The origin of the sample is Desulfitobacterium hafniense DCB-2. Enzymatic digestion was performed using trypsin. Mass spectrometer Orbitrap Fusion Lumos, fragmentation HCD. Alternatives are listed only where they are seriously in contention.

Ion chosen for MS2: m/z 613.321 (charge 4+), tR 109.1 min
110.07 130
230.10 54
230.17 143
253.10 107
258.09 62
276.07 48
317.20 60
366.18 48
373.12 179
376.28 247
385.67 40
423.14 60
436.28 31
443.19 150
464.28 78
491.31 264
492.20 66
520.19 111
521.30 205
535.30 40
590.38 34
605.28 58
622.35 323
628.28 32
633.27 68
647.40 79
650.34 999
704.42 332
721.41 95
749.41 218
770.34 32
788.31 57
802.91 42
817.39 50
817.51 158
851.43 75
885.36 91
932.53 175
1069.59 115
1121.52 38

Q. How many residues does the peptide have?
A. The peptide has 18 residues.

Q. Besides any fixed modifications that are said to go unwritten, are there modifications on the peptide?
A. Yes, it has a TMT 6/10/11-plex tag on the N-terminus, carbamidomethylation on C7 and a TMT 6/10/11-plex tag on K18.

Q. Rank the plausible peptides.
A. [TMT6plex]-SFGEVPC[Carbamidomethyl]DFLHDIGGVDK[TMT6plex] (99%)

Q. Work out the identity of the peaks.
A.
ion	m/z
y1	376.28
y2	491.31
y3	590.38
y4	647.40
y5	704.42
y6	817.51
y7	932.53
y8	1069.59
y8^2+	535.30
y12^2+	802.91
y13^2+	851.43
b1	317.20
b2	464.28
b3	521.30
b4	650.34
b5	749.41
b8	1121.52
b12^2+	817.39
a2	436.28
a4	622.35
a5	721.41
internal-PC[Carbamidomethyl]-CO	230.10
internal-HD	253.10
internal-PC[Carbamidomethyl]	258.09
internal-C[Carbamidomethyl]D	276.07
internal-LHD	366.18
internal-PC[Carbamidomethyl]D	373.12
internal-C[Carbamidomethyl]DF	423.14
internal-PC[Carbamidomethyl]DF	520.19
internal-PC[Carbamidomethyl]DFL	633.27
internal-PC[Carbamidomethyl]DFLH	770.34
imm. H	110.07
cleaved tag	230.17

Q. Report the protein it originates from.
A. NADH-quinone oxidoreductase subunit C (nuoC, B8FRK5), residues 47 to 64.

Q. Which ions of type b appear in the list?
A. b1, b2, b3, b4, b5, b8 and b12.

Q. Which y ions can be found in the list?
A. y1, y2, y3, y4, y5, y6, y7, y8, y12 and y13.

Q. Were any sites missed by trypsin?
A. The peptide contains none.